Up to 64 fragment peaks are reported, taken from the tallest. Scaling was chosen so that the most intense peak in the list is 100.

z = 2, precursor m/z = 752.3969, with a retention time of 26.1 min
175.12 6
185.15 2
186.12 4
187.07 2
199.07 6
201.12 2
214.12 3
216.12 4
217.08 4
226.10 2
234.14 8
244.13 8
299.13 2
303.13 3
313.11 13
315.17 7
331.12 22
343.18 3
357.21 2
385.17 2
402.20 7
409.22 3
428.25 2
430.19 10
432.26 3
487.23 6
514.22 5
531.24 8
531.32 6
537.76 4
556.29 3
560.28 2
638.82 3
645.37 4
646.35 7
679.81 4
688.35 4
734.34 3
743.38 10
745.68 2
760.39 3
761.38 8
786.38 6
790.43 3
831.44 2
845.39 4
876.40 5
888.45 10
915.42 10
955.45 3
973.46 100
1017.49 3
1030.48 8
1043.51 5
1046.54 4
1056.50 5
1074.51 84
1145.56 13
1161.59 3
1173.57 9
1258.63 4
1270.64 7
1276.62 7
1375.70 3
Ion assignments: 234.14 [y2 +SK], 790.43 [y7], 1161.59 [y10 +ELE], 1276.62 [y11 +D], 638.82 [y11++], 1375.70 [y12 +V], 688.35 [y12++], 1270.64 [b11], 402.20 [y4-H2O], 1258.63 [y11-H2O]
Proposed sequence: KVDELEKEIADSK
Chance of being right: 90%
Calculated monoisotopic mass: 1502.7828 Da
Error: -2.4 ppm
Cleavages seen: 5 of 12
Protein match: Calcium-binding EF hand family protein (At1g21630, A0A178WKM1)
Protein positions: 607-619
Residues whose order the peaks leave open: E4-E6, K7-D11, S12-K13
Apparently also in the isolation window: GSGEEKETEFSFR (2+), giving 175.12 [y1], 331.12 [b4], 409.22 [y3], 556.29 [y4], 786.38 [y6], 915.42 [y7], 1043.51 [y8]

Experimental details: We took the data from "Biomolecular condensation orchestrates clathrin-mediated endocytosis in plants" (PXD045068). The sample was taken from Arabidopsis thaliana. Experimental condition: strain: PSB-D; material: cell suspension culture. Protease: trypsin. Source instrument: Q Exactive.